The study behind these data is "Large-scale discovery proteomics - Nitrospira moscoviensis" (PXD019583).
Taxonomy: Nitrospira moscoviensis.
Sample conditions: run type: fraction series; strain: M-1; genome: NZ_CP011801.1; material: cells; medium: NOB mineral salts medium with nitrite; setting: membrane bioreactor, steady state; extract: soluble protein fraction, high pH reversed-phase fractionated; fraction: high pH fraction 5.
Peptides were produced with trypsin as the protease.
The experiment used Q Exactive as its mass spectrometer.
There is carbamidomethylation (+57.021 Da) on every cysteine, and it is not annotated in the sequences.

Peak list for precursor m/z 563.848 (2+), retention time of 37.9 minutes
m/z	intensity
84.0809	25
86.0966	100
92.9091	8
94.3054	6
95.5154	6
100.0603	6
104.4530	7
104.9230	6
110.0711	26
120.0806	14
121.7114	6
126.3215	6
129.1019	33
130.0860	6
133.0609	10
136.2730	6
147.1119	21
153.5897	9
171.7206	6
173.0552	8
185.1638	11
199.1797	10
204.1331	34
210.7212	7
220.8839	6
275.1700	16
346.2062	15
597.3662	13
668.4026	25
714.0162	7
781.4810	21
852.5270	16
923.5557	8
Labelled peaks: y1 (147.1119) | y2 (204.1331) | y3 (275.1700) | y4 (346.2062) | b5 (597.3662) | b6 (668.4026) | b7 (781.4810) | b8 (852.5270) | b9 (923.5557) | y1-H2O (129.1019) | y1-NH3 (130.0860) | imm(K-NH3) (84.0809) | imm(L/I) (86.0966)
Plausible peptides:
- RVILDAIAAGK, 0.99
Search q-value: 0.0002; Protein match: Homoserine dehydrogenase (hom, A0A0K2GJN8); Protein positions: 89-99